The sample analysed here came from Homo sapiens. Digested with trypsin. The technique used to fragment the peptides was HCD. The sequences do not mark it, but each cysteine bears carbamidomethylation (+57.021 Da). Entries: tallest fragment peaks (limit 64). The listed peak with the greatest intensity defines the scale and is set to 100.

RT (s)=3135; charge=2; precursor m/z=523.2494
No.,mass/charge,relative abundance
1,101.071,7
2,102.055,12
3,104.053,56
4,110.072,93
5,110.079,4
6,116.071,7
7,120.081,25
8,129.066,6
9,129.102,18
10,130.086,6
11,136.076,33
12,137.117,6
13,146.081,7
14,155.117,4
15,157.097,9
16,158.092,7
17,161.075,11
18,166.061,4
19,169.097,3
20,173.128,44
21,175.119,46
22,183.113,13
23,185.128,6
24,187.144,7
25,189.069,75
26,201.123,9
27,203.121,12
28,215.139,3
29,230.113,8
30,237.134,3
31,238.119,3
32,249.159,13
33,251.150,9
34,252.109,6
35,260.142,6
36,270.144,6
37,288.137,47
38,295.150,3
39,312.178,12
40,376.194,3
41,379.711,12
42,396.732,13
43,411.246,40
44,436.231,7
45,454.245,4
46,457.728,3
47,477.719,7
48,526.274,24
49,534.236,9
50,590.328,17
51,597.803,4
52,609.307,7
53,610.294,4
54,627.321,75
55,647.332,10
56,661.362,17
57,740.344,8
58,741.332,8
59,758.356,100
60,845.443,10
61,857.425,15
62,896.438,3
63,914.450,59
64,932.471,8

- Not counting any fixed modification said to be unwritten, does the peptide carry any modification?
  Nope.

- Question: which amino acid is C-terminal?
  Arginine, i.e. R.

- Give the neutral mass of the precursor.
  The value is 1044.484 Da, the product of (m/z − 1.00728) and 2.

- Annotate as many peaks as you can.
  104.05 [immonium M]; 110.07 [immonium H]; 129.10 [internal GV-28]; 157.10 [internal GV]; 158.09 [y1-17]; 161.08 [a2]; 175.12 [y1]; 189.07 [b2]; 237.13 [internal VH]; 260.14 [a3]; 288.14 [b3]; 295.15 [y2-17]; 312.18 [y2]; 411.25 [y3]; 457.73 [y8^2+]; 526.27 [y4]; 609.31 [y5-18]; 610.29 [y5-17]; 627.32 [y5]; 740.34 [y6-18]; 741.33 [y6-17]; 758.36 [y6]; 857.43 [y7]; 896.44 [y8-18]; 914.45 [y8]

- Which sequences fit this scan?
  * MGVMTDVHR, 0.99

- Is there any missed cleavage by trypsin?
  Zero.